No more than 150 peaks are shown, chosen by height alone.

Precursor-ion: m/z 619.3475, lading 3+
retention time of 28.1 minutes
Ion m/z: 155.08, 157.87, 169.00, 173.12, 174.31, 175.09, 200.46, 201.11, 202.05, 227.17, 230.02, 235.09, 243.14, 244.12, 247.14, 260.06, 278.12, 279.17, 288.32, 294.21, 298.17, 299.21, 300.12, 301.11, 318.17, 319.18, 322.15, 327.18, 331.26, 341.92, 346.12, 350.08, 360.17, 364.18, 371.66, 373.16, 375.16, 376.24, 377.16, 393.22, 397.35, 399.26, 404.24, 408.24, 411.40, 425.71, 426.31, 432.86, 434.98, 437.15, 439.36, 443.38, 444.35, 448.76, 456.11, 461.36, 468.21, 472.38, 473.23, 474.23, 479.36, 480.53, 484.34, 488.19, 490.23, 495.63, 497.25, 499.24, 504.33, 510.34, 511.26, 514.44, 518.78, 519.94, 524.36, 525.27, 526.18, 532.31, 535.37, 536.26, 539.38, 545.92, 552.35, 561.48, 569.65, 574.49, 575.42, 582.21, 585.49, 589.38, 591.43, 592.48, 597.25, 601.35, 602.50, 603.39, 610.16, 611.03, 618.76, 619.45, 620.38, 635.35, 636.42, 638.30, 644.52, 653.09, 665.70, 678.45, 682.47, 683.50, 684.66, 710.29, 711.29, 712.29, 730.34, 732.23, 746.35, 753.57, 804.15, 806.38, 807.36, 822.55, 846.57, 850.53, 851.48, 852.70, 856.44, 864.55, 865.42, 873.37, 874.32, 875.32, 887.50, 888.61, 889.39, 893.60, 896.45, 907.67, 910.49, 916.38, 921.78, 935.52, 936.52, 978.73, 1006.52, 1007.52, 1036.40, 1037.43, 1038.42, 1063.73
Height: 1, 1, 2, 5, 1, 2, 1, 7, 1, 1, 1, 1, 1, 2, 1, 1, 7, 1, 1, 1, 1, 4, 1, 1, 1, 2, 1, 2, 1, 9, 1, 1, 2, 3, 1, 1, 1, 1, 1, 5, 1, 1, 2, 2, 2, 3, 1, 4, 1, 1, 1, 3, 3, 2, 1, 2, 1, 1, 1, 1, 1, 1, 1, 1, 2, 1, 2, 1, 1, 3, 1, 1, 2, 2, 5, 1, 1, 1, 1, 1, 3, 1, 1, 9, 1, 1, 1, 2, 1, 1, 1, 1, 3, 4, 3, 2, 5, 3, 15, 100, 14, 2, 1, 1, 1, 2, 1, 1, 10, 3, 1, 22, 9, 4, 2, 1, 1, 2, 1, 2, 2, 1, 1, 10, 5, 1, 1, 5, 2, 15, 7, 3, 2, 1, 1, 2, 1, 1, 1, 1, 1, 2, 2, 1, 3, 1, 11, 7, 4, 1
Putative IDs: {"LPEVAPAEGAAPAPAAPAKK": "99%"}
Mods: none
Molecular formula: C84H138N22O25
Monoisotopic mass: 1855.0203 Da
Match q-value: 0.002
Precursor neutral mass: 1855.021 Da
Explained peaks: 443.38 y4, 514.44 y5, 585.49 y6, 682.47 y7, 341.92 y7 2+, 753.57 y8, 850.53 y9, 439.36 b4, 510.34 b5, 678.45 b7, 807.36 b8, 864.55 b9, 935.52 b10, 1006.52 b11, 511.26 b5 13C, 683.50 y7 13C, 851.48 y9 13C, 865.42 b9 13C, 936.52 b10 13C, 1007.52 b11 13C

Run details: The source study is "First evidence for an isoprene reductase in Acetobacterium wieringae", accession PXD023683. The protease here was trypsin. Setup: Orbitrap Fusion Lumos, HCD. Low-resolution MS/MS; allow 0.5 m/z on fragment masses.